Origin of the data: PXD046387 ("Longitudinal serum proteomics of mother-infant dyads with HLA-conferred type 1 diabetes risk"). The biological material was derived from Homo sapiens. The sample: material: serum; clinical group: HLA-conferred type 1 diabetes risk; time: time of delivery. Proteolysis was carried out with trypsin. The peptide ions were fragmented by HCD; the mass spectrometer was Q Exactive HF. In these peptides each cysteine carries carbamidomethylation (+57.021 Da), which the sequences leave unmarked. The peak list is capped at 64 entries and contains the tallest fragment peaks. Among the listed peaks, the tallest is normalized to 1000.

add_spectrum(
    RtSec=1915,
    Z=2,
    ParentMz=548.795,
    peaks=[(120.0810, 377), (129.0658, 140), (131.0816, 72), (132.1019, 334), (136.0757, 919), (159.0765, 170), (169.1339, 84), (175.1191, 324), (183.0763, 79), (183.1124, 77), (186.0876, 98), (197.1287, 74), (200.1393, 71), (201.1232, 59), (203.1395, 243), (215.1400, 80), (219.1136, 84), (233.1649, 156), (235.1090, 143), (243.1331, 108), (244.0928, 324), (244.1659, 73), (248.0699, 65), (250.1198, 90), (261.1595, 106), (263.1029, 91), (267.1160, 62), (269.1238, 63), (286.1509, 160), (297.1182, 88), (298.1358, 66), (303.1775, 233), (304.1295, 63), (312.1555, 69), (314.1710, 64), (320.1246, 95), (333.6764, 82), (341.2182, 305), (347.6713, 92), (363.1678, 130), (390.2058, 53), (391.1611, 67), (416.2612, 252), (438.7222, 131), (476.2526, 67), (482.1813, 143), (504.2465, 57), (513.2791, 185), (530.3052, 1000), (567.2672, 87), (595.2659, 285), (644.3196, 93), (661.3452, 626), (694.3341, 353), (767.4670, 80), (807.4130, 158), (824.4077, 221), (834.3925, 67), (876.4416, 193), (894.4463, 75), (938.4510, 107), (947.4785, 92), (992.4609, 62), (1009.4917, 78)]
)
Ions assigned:
132.1019,y1
203.1395,y2
248.0699,b2
298.1358,b5(2+)
347.6713,b6(2+)
416.2612,y8-18(2+)
438.7222,b8-18(2+)
482.1813,b4
567.2672,a5
595.2659,b5
694.3341,b6
807.4130,b7
876.4416,b8-18
894.4463,b8
947.4785,b9-18
Sequence: CSPHLVLSAL (firm)
Calculated monoisotopic mass: 1095.5747 Da
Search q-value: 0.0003
From protein: Hemopexin (HPX, P02790)
Location: 257-266
Neutral mass: 1095.575 Da
Stretches of unproven order: C1-S2, P3-H4